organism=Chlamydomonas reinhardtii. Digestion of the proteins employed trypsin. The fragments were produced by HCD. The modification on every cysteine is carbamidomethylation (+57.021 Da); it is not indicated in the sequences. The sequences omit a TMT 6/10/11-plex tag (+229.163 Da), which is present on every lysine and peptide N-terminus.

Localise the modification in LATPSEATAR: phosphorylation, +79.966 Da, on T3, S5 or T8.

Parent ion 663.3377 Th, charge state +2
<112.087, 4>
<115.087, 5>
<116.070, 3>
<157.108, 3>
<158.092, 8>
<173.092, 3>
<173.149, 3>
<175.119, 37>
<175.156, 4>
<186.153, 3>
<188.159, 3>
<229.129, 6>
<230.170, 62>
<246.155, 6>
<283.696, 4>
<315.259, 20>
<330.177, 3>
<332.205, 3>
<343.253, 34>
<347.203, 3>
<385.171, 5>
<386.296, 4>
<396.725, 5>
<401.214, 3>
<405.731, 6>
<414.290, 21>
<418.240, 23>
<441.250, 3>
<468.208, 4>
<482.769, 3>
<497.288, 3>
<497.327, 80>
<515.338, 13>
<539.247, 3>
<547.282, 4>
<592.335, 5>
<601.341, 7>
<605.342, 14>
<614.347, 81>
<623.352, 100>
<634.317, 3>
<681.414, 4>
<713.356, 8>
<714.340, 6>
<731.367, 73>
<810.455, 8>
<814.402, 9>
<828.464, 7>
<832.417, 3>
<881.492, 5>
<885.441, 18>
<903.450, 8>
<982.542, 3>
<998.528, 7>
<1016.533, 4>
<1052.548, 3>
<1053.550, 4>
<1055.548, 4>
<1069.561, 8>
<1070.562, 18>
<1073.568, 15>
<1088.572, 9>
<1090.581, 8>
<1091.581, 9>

The fragment evidence, y(6) at 634.317 and y(7) at 731.367, agrees with T3 but not with S5. y(4) at 418.240, y(5) at 547.282 and y(7) at 731.367 can be explained by T3 but not by T8. Answer: T3 (LAT[+79.9663]PSEATAR).

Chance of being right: 99%
Explained peaks:
175.119  y(1) +R
246.155  y(2) +A
347.203  y(3) +T
418.240  y(4) +A
547.282  y(5) +E
634.317  y(6) +S
731.367  y(7) +P
343.253  b(1) +L
414.290  b(2) +A
157.108  y(1)-H2O
158.092  y(1)-NH3
229.129  y(2)-NH3
330.177  y(3)-NH3
401.214  y(4)-NH3
713.356  y(7)-H2O
714.340  y(7)-NH3
814.402  y(8)-H3PO4
885.441  y(9)-H3PO4
497.327  b(3)-H3PO4
681.414  b(5)-H3PO4
810.455  b(6)-H3PO4
881.492  b(7)-H3PO4
982.542  b(8)-H3PO4
315.259  a(1)
386.296  a(2)
614.347  prec-H3PO4 2+
173.092  int(AT)
385.171  int(PSEA)
112.087  immonium R-NH3
230.170  cleaved tag